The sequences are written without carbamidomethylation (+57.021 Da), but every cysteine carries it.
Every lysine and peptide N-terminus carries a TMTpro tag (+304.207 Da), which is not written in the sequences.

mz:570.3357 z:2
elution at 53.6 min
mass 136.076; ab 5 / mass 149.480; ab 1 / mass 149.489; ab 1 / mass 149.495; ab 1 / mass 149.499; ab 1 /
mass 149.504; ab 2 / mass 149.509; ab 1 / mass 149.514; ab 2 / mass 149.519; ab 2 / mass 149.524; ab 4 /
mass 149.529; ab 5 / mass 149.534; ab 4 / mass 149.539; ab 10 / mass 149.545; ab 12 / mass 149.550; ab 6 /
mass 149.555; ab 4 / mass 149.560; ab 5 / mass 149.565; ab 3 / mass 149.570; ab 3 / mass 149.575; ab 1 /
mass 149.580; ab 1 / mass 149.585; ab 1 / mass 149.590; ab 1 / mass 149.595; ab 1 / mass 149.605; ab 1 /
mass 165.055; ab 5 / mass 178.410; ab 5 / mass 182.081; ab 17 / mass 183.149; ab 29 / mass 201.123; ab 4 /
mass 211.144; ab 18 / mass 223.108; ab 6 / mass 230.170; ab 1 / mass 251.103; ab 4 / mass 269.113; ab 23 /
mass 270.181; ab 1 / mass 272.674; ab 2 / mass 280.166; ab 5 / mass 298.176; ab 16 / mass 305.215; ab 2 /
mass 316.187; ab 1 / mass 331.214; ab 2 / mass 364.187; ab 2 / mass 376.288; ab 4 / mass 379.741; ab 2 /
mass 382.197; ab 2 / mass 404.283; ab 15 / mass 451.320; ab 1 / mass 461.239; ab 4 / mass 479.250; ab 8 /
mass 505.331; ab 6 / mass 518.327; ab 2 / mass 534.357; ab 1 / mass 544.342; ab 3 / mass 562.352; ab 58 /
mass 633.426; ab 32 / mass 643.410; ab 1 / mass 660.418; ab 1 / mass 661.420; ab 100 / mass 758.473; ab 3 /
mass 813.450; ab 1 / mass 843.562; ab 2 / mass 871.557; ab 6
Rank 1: VTGVPLSY (confident, 99%)
Modifications: only the fixed ones
Molecular formula: C47[13C]7H87N9[15N]2O15
Theoretical neutral mass: 1138.6559 Da
Intensity explained: 78%
Backbone bonds with an ion: 7 of 7
Protein match: DNA polymerase delta catalytic subunit (POLD1, P28340)
Residues: 538-545
Species: Homo sapiens
Measured neutral mass: 1138.657 Da
Cleavage: one end was not made by the enzyme
Fragment assignments: Imm-Y = 136.076, y1 = 182.081, int PL-CO = 183.149, int LS = 201.123, int PL = 211.144, y2-H2O = 251.103, y2 = 269.113, int PLS-H2O = 280.166, int PLS = 298.176, whole tag = 305.215, y3-H2O = 364.187, a1 = 376.288, y3 = 382.197, b1 = 404.283, y4-H2O = 461.239, y4 = 479.250, b2 = 505.331, a3 = 534.357, b3-H2O = 544.342, b3 = 562.352, a4 = 633.426, b4-H2O = 643.410, b4 = 661.420, b5 = 758.473, a6 = 843.562, b6 = 871.557

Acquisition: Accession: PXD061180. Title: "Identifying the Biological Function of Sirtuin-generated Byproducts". Organism of origin: Homo sapiens. Sample details: strain: HCT116; material: cell lysate; extract: soluble fraction after 48-58 °C heat gradient; multiplexed treatments: water control, O-acetyl-ADP-ribose, ADP-ribose, nicotinamide, NAD, AMP (1 mM each). Protease for the digest: trypsin. Recorded with HCD fragmentation (instrument: Orbitrap Fusion Lumos).